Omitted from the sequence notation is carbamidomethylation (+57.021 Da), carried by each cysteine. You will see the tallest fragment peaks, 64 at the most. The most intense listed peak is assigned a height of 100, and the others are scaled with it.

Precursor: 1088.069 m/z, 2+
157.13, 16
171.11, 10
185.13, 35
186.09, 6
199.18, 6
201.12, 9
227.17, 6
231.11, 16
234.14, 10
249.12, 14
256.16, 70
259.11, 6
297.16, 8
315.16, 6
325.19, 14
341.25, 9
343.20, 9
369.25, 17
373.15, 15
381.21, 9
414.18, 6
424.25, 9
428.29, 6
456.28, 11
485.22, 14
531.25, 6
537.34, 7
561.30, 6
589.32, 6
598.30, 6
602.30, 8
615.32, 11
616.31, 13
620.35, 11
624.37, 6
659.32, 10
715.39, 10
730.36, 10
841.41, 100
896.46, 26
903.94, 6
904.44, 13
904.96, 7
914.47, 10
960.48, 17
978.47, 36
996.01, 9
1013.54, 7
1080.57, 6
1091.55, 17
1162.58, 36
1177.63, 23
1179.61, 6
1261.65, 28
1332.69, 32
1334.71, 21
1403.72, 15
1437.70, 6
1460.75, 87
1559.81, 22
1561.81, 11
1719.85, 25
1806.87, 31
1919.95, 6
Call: ALALSCVGAAVALHPESFFSK
Reliability: confident, 99%
Other possibilities: n/a
Modifications: only the fixed ones; Molecular formula: C99H155N25O28S; Explained intensity: 74%; Backbone bonds with an ion: 16 of 20; From protein: Huntingtin (HTT, P42858); Residues: 713-733; Organism: Homo sapiens
Labelled peaks: 157.13 is a2, 171.11 is int. AV, 185.13 is b2, 201.12 is int. LS, 234.14 is y2, 256.16 is b3, 341.25 is a4, 369.25 is b4, 381.21 is y3, 428.29 is a5, 456.28 is b5, 598.30 is b6-H2O, 615.32 is y5, 616.31 is b6, 715.39 is b7, 841.41 is y7, 896.46 is b10-H2O, 903.94 is y17(2+), 914.47 is b10, 960.48 is y18(2+), 978.47 is y8, 996.01 is y19(2+), 1013.54 is b11, 1091.55 is y9, 1162.58 is y10, 1261.65 is y11, 1332.69 is y12, 1334.71 is b14, 1403.72 is y13, 1460.75 is y14, 1559.81 is y15, 1719.85 is y16, 1806.87 is y17, 1919.95 is y18

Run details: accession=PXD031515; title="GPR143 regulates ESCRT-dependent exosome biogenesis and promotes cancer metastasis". organism=Homo sapiens. For these measurements the instrument was Q Exactive.